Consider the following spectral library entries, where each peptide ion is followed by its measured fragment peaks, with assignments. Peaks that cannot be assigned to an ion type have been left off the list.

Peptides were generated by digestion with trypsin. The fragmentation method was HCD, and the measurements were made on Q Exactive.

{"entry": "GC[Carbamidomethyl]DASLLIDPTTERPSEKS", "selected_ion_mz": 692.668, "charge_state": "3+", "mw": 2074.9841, "peaks": [[173.129, 837, "int(SL-CO)"], [199.181, 1846, "int(LL-CO)"], [201.124, 1658, "int(SL)"], [218.060, 2152, "b2"], [227.176, 1696, "int(LL)"], [256.094, 981, "int(DAS-H2O)"], [274.105, 1340, "int(DAS)"], [314.208, 2068, "int(SLL)"], [333.088, 2944, "b3"], [342.205, 1067, "int(LID)"], [566.287, 5146, "y10^2"], [623.801, 2128, "y11^2"], [680.343, 1863, "y12^2"], [736.886, 1191, "y13^2"], [793.424, 773, "y14^2"], [832.421, 1041, "y7"], [933.467, 1677, "y8"], [1034.514, 1161, "y9"], [1131.569, 10000, "y10"], [1246.594, 4167, "y11"], [1359.683, 1882, "y12"]]}
Confidence: confident

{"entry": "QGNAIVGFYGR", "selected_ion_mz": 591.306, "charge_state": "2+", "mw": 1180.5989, "peaks": [[84.044, 2082, "imm Q-NH3"], [86.096, 4501, "imm L/I"], [87.055, 2130, "imm N"], [101.071, 2043, "a1"], [120.081, 2197, "imm F"], [136.076, 1143, "imm Y"], [168.077, 1971, "b2-H2O"], [169.060, 1342, "b2-NH3"], [175.119, 1086, "y1"], [186.088, 2340, "b2"], [283.103, 5348, "b3-NH3"], [300.129, 1113, "b3"], [353.156, 1681, "b4-H2O"], [354.140, 6357, "b4-NH3"], [371.167, 1568, "b4"], [395.202, 1585, "y3"], [467.223, 1096, "b5-NH3"], [582.302, 3753, "parent-H2O^2"], [599.293, 9252, "y5"], [698.362, 10000, "y6"], [811.451, 3490, "y7"], [882.483, 1327, "y8"], [996.530, 1065, "y9"]]}
Confidence: confident

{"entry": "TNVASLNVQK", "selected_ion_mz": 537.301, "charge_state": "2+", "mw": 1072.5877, "peaks": [[84.045, 581, "imm Q-NH3"], [84.081, 2463, "imm K-NH3"], [86.097, 1599, "imm L/I"], [87.055, 609, "imm N"], [129.103, 7192, "y1-H2O"], [130.087, 1001, "y1-NH3"], [147.113, 1625, "y1"], [186.125, 891, "int(NV-CO)"], [188.104, 574, "a2"], [199.072, 800, "b2-NH3"], [214.119, 566, "int(NV)"], [216.099, 10000, "b2"], [258.146, 981, "y2-NH3"], [275.172, 970, "y2"], [298.141, 543, "b3-NH3"], [315.167, 2006, "b3"], [488.287, 564, "y4"], [688.401, 2739, "y6"], [759.439, 3557, "y7"], [858.508, 1145, "y8"]]}
Confidence: confident

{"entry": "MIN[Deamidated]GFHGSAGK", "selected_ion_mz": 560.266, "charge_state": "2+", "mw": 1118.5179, "peaks": [[84.081, 400, "imm K-NH3"], [86.096, 2749, "imm L/I"], [104.053, 2661, "imm M"], [110.071, 527, "imm H"], [120.081, 297, "imm F"], [129.102, 458, "y1-H2O"], [147.113, 316, "y1"], [204.134, 301, "y2"], [217.137, 10000, "a2"], [245.132, 820, "b2"], [380.691, 500, "y8^2"], [419.225, 1042, "y5"], [429.194, 415, "y9-H2O^2"], [438.204, 1610, "y9^2"], [457.180, 338, "int(N[Deamidated]GFH)"], [494.746, 718, "y10^2"], [556.285, 826, "y6"], [760.369, 563, "y8"], [857.393, 571, "y9-H2O"], [858.380, 434, "y9-NH3"], [875.400, 3794, "y9"], [988.483, 342, "y10"]]}
Confidence: confident

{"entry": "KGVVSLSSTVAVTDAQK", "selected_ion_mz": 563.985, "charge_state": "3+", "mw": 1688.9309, "peaks": [[129.103, 2275, "y1-H2O"], [143.119, 1631, "int(VA-CO)"], [147.113, 1285, "y1"], [171.113, 1024, "int(VA)"], [258.146, 983, "y2-NH3"], [336.209, 1008, "b7^2"], [346.209, 2180, "y3"], [421.245, 1085, "b9-H2O^2"], [461.238, 2075, "y4"], [471.294, 1327, "b5"], [562.286, 6387, "y5"], [584.379, 1962, "b6"], [661.355, 5728, "y6"], [671.412, 1625, "b7"], [732.392, 10000, "y7"], [758.446, 1104, "b8"], [841.481, 5474, "b9-H2O"], [859.491, 4219, "b9"], [958.567, 992, "b10"], [1029.603, 1230, "b11"]]}
Confidence: confident